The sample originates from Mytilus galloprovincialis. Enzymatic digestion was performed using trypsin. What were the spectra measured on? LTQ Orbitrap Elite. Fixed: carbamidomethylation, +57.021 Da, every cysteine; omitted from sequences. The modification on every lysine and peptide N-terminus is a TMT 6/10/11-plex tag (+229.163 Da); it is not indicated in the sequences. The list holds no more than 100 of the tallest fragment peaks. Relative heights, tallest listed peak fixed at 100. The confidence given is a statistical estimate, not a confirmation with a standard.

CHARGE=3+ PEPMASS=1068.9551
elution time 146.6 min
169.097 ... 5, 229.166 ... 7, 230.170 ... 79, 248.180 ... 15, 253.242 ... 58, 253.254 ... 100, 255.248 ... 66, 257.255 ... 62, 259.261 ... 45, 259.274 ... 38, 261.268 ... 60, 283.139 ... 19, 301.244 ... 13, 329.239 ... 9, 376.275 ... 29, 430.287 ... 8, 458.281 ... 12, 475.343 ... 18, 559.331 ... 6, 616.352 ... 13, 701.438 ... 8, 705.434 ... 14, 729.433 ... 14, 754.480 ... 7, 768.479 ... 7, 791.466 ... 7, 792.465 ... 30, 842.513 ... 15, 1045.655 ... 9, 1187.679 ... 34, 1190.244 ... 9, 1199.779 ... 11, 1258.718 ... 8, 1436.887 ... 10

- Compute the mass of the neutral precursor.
  3203.843 Da, calculated as (m/z − 1.00728) × 3.

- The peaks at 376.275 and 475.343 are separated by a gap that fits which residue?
  The step is 99.068; valine (V) has residue mass 99.068 and matches it.

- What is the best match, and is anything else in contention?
  #1 VETGIIKPGM(+15.99)VVTFAPANISTEVK (prob. 95%)

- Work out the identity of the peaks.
  y(1) = 376.28, y(2) = 475.34, y(4) = 705.43, y(5) = 792.47, y(9) = 1187.68, y(10) = 1258.72, b(1) = 329.24, b(2) = 458.28, b(3) = 559.33, b(4) = 616.35, b(5) = 729.43, b(6) = 842.51, b(7) = 1199.78, b(10)-CH4SO = 1436.89, b(11)-H2O++ = 791.47, a(1) = 301.24, a(2) = 430.29, a(5) = 701.44, int(PAN) = 283.14, whole tag = 230.17

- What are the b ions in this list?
  b1, b2, b3, b4, b5, b6 and b7.